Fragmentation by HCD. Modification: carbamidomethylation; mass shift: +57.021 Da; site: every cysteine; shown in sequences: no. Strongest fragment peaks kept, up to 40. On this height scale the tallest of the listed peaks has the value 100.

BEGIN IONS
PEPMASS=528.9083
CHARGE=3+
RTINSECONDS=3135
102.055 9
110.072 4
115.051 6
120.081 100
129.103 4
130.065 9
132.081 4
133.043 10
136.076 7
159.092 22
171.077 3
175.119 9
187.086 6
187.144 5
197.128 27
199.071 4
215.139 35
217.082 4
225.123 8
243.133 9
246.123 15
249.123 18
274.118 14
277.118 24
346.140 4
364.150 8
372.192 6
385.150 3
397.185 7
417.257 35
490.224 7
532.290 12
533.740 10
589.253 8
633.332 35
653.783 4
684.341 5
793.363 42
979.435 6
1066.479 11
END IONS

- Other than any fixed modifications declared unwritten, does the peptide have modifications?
  Negative.

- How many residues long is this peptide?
  The peptide has 12 residues.

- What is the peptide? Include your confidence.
  ELFESWCTDKRN, 99%

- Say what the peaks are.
  417.257 = y3+ +KRN, 532.290 = y4+ +D, 633.332 = y5+ +T, 793.363 = y6+ +C, 397.185 = y6++, 979.435 = y7+ +W, 490.224 = y7++, 1066.479 = y8+ +S, 533.740 = y8++, 243.133 = b2+ +EL, 115.051 = y1-H2O+, 589.253 = y9-H2O++, 225.123 = b2-H2O+, 372.192 = b3-H2O+, 102.055 = a1+, 215.139 = a2+, 199.071 = ES-H2O internal, 217.082 = ES internal, 246.123 = SW-CO internal, 249.123 = FE-CO internal, 274.118 = SW internal, 277.118 = FE internal, 346.140 = FES-H2O internal, 364.150 = FES internal, 120.081 = F immonium, 133.043 = C(cam) immonium, 159.092 = W immonium

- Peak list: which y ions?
  y3, y4, y5, y6, y7 and y8.

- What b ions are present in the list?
  b2.

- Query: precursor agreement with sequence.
  From the calculated m/z, 528.9086, an error of -0.5 ppm follows.